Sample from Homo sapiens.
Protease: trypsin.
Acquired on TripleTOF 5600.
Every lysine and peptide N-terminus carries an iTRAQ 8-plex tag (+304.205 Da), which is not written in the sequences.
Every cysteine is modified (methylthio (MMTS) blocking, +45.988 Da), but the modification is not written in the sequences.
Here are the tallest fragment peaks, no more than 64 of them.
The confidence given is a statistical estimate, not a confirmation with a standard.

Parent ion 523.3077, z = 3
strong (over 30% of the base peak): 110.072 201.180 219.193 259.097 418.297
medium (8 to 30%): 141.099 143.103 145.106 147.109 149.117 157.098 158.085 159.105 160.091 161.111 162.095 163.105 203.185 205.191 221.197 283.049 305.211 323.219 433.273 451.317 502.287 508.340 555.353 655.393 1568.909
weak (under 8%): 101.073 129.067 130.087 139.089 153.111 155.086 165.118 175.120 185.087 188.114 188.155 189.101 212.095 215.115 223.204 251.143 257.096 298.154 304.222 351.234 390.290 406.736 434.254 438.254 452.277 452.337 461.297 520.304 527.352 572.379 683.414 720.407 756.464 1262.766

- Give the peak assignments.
  451.317 y1 +K
508.340 y2 +G
756.464 y4 +TF
418.297 b1 +I
555.353 b2 +H
683.414 b3 +Q
406.736 b4^2 +E
434.254 y5-H2O^2
527.352 a2
110.072 imm. H
305.211 whole tag

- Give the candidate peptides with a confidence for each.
  IHQETFGK
Confidence in the match: very high
Other candidates: -